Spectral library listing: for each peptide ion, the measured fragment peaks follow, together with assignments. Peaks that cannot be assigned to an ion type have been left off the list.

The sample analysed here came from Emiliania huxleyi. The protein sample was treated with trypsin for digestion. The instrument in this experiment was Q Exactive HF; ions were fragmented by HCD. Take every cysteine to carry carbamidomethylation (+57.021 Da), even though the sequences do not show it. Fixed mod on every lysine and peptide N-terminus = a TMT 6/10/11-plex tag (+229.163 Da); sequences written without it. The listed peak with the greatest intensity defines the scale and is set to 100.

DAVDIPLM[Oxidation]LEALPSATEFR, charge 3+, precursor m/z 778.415
m=102.056 i=5 [imm(E)]; m=120.081 i=57 [imm(F)]; m=158.093 i=4 [y1-NH3]; m=175.119 i=24 [y1]; m=230.171 i=100 [cleaved tag]; m=314.172 i=4 [internal-LEA]; m=317.203 i=10 [a1]; m=322.187 i=13 [y2]; m=326.172 i=5 [internal-DIP]; m=345.197 i=10 [b1]
m=358.180 i=35 [internal-PLM[Oxidation]]; m=390.170 i=5 [internal-M[Oxidation]LE]; m=416.234 i=10 [b2]; m=487.308 i=6 [a3]; m=515.304 i=7 [b3]; m=630.330 i=93 [b4]; m=743.414 i=52 [b5]; m=807.400 i=25 [y7]; m=920.483 i=4 [y8]; m=953.551 i=6 [b7]
m=991.521 i=4 [y9]
Certainty: almost certain, 99%

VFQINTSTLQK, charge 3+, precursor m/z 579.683
m=101.071 i=4 [imm(Q)]; m=120.081 i=17 [imm(F)]; m=187.144 i=12 [internal-TL-CO]; m=197.129 i=10 [internal-TL-H2O]; m=198.088 i=6 [internal-NT-H2O]; m=215.139 i=4 [internal-TL]; m=216.098 i=9 [internal-NT]; m=228.135 i=5 [internal-IN]; m=230.171 i=100 [cleaved tag]; m=244.158 i=5 [y2-NH3++]
m=276.135 i=3 [internal-FQ]; m=301.244 i=14 [a1]; m=329.239 i=32 [b1]; m=359.249 i=3 [y1-NH3]; m=376.276 i=79 [y1]; m=448.313 i=4 [a2]; m=476.307 i=30 [b2]; m=486.324 i=7 [y2-H2O]; m=487.308 i=29 [y2-NH3]; m=504.335 i=47 [y2]
m=576.372 i=8 [a3]; m=604.366 i=66 [b3]; m=617.419 i=10 [y3]; m=689.455 i=5 [a4]; m=717.450 i=14 [b4]; m=718.465 i=4 [y4]; m=831.494 i=5 [b5]
Certainty: almost certain, 99%

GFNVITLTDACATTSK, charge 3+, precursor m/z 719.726
m=120.081 i=24 [imm(F)]; m=133.043 i=9 [imm(C(cam))]; m=155.082 i=3 [internal-AT-H2O]; m=159.077 i=4 [internal-DA-CO]; m=171.077 i=6 [internal-TS-H2O]; m=173.092 i=5 [internal-AT]; m=187.072 i=3 [internal-DA]; m=187.144 i=29 [internal-IT-CO]; m=189.087 i=3 [internal-TS]; m=197.129 i=21 [internal-IT-H2O]
m=199.071 i=4 [internal-TD-H2O]; m=204.080 i=6 [internal-AC-CO]; m=215.139 i=24 [internal-IT]; m=217.082 i=12 [internal-TD]; m=230.170 i=76 [cleaved tag]; m=232.075 i=8 [internal-AC]; m=270.109 i=4 [internal-TDA-H2O]; m=287.192 i=7 [b1]; m=288.119 i=4 [internal-TDA]; m=315.112 i=5 [internal-CAT-H2O]
m=333.123 i=3 [internal-CAT]; m=359.250 i=3 [y1-NH3]; m=376.276 i=77 [y1]; m=406.265 i=3 [a2]; m=434.261 i=9 [b2]; m=445.297 i=3 [y2-H2O]; m=463.308 i=74 [y2]; m=520.309 i=5 [a3]; m=548.303 i=57 [b3]; m=564.356 i=37 [y3]
m=619.377 i=29 [a4]; m=647.371 i=100 [b4]; m=665.403 i=33 [y4]; m=732.461 i=4 [a5]; m=736.441 i=11 [y5]; m=760.456 i=31 [b5]; m=843.493 i=23 [b6-H2O]; m=861.503 i=17 [b6]; m=896.471 i=3 [y6]; m=956.576 i=3 [b7-H2O]
m=974.587 i=3 [b7]
Certainty: almost certain, 99%

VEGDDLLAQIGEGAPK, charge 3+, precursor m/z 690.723
m=101.071 i=6 [imm(Q)]; m=102.055 i=4 [imm(E)]; m=226.119 i=4 [internal-GAP]; m=230.170 i=72 [cleaved tag]; m=237.168 i=6 [y2++]; m=244.093 i=8 [internal-GEG]; m=301.243 i=4 [a1]; m=313.187 i=3 [internal-LAQ]; m=329.239 i=6 [b1]; m=376.276 i=60 [y1]
m=458.282 i=6 [b2]; m=473.329 i=100 [y2]; m=544.366 i=4 [y3]; m=601.387 i=12 [y4]; m=630.330 i=4 [b4]; m=745.357 i=30 [b5]; m=787.452 i=9 [y6]; m=858.441 i=47 [b6]; m=971.525 i=10 [b7]; m=1042.563 i=4 [b8]
Certainty: almost certain, 99%